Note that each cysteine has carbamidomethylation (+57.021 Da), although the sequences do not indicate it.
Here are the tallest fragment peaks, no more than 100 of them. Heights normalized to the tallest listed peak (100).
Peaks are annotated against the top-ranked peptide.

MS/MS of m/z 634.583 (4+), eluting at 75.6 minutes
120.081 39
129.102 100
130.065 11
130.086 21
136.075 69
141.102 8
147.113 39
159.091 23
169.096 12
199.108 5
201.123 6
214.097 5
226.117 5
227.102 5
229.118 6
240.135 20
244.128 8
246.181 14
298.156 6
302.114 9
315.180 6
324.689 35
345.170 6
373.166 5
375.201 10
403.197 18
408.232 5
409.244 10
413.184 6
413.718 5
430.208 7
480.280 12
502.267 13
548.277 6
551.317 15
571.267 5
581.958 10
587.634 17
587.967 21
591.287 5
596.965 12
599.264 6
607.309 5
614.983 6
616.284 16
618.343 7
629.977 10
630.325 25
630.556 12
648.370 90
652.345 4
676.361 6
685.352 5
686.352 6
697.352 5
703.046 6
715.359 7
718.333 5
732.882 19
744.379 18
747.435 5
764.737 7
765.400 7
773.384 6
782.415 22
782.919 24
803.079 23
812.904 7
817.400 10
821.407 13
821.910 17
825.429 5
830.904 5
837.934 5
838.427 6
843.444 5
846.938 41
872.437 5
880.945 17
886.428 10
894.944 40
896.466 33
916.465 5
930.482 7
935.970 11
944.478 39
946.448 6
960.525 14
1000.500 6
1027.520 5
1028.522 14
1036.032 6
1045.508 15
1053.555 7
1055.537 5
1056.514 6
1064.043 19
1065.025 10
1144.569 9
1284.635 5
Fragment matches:
y1 147.113
y2 246.181
y3 409.244
y4 480.280
y5 551.317
y6 648.370
y6++ 324.689
y7 747.435
y11++ 618.343
y13++ 732.882
y14++ 782.415
y15++ 846.938
y16++ 896.466
y17++ 960.525
y18++ 1053.555
y19+++ 764.737
y20+++ 803.079
b2 244.128
b3 430.208
b4 616.284
b5 744.379
b6 843.444
b13++ 821.407
b14++ 894.944
b14+++ 596.965
b15++ 944.478
b17++ 1028.522
b18++ 1064.043
y1-H2O 129.102
y1-NH3 130.086
y15-H2O++ 837.934
y15-NH3++ 838.427
b2-H2O 226.117
b2-NH3 227.102
b3-NH3 413.184
b4-NH3 599.264
b6-H2O 825.429
b6-NH3++ 413.718
b13-NH3++ 812.904
b14-NH3++ 886.428
b15-NH3++ 935.970
b18-NH3++ 1055.537
prec-NH3++++ 630.325
internal PA-CO 141.102
internal PA 169.096
internal VE-CO 201.123
internal VE 229.118
internal PAA 240.135
internal DW 302.114
internal WK 315.180
internal WW-CO 345.170
internal WW 373.166
internal PAAY 403.197
internal PAAYV 502.267
imm F 120.081
imm Y 136.075
imm W 159.091
y14++ isotope 782.919
b13++ isotope 821.910
Peptide candidates: {"KDWWKVEVNDRQGFVPAAYVK": 0.99}
Mods: none; Elemental formula: C119H175N31O31; Calculated mass: 2534.3070 Da; Source protein: Spectrin alpha chain, non-erythrocytic 1 (SPTAN1, Q13813); Residues: 1002-1022; Protein's organism: Homo sapiens; Precursor neutral mass: 2534.303 Da

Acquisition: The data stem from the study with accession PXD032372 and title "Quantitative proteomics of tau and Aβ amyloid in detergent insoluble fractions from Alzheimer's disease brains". organism=Homo sapiens. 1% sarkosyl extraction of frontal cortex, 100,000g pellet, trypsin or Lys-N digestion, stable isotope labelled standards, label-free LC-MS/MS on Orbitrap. The sample: material: frontal cortex; clinical group: Alzheimer's disease. Proteins were subjected to digestion with Lys-N. Precursors were fragmented using HCD; instrument: Orbitrap Eclipse.